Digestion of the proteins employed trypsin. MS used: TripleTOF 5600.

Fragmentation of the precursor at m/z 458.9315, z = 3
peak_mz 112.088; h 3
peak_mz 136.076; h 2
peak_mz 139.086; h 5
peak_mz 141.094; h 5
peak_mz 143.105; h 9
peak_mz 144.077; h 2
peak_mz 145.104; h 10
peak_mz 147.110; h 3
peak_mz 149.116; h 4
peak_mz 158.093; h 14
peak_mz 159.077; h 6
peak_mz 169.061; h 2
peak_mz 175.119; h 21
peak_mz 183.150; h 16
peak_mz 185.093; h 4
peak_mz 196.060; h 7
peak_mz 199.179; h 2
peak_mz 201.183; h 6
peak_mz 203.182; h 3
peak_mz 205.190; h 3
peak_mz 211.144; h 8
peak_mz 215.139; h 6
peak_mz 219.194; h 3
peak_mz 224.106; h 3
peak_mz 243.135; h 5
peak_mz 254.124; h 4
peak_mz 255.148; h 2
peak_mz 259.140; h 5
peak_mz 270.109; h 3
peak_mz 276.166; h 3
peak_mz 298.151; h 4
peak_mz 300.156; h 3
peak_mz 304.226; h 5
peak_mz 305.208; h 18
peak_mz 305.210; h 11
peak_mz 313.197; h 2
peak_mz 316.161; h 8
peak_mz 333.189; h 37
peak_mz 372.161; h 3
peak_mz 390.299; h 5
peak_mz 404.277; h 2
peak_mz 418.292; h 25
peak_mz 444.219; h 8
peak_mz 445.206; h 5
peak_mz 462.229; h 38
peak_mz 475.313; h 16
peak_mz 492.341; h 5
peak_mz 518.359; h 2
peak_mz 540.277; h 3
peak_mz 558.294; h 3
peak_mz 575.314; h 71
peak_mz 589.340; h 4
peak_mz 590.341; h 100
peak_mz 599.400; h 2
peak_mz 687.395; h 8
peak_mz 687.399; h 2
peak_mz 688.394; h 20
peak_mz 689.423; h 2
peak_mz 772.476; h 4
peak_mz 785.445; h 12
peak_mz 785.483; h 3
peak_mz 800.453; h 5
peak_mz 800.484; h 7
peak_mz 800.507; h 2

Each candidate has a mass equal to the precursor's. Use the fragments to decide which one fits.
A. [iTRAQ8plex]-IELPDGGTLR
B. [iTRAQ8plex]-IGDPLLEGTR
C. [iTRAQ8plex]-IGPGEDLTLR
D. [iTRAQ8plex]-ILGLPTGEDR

Selected: B, [iTRAQ8plex]-IGDPLLEGTR. b and y ions matched: 2 for A, 12 for B, 3 for C and 2 for D.

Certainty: 0.99
Ion assignments: 590.341 (b3) | 575.314 (y5) | 462.229 (y4) | 333.189 (y3) | 418.292 (b1) | 175.119 (y1) | 688.394 (y6) | 475.313 (b2) | 183.150 (internal-PL-CO) | 158.093 (y1-NH3) | 785.445 (y7) | 305.210 (intact tag) | 316.161 (y3-NH3) | 211.144 (internal-PL) | 444.219 (y4-H2O) | 800.484 (b5) | 215.139 (internal-LE-CO) | 159.077 (internal-GT) | 243.135 (internal-LE) | 445.206 (y4-NH3) | 390.299 (a1) | 259.140 (y2-NH3) | 112.088 (immonium R-NH3) | 270.109 (internal-GDP) | 558.294 (y5-NH3) | 276.166 (y2) | 300.156 (internal-LEG) | 687.399 (b4)